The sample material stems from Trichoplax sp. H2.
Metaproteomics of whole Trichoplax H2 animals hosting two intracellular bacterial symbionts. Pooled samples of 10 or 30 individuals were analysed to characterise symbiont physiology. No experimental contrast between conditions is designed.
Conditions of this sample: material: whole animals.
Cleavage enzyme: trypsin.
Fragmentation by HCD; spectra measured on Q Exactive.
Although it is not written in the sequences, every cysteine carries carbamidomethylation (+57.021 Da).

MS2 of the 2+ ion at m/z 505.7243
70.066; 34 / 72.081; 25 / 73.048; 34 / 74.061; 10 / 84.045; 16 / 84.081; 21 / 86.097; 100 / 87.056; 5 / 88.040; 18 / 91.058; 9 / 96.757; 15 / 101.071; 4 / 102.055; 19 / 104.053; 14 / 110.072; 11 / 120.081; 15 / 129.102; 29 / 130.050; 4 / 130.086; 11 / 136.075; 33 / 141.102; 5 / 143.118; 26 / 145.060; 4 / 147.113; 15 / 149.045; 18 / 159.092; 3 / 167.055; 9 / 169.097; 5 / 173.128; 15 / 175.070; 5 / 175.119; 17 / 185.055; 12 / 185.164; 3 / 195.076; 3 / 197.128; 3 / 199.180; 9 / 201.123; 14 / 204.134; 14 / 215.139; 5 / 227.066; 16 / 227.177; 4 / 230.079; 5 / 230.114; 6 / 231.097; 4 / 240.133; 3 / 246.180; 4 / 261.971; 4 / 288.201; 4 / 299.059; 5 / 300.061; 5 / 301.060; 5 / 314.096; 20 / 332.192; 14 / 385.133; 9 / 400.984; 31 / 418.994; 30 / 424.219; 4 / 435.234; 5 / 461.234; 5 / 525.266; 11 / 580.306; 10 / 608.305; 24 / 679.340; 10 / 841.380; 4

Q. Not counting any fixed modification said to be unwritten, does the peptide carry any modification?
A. Yes, modified as follows: acetylation on the N-terminus.

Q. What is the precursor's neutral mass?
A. 1009.434 Da, calculated as (m/z − 1.00728) × 2.

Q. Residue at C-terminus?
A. Lysine (K)

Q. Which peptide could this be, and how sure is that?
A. (ac)-SDSAFEGAGK (confident, 99%)

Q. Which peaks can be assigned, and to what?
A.
84.045	immonium E-H2O
84.081	immonium K-NH3
88.040	immonium D
102.055	a1
120.081	immonium F
129.102	y1-H2O
130.050	b1
130.086	y1-NH3
147.113	y1
204.134	y2
227.066	b2-H2O
314.096	b3-H2O
332.192	y4
385.133	b4-H2O
461.234	y5
608.305	y6
679.340	y7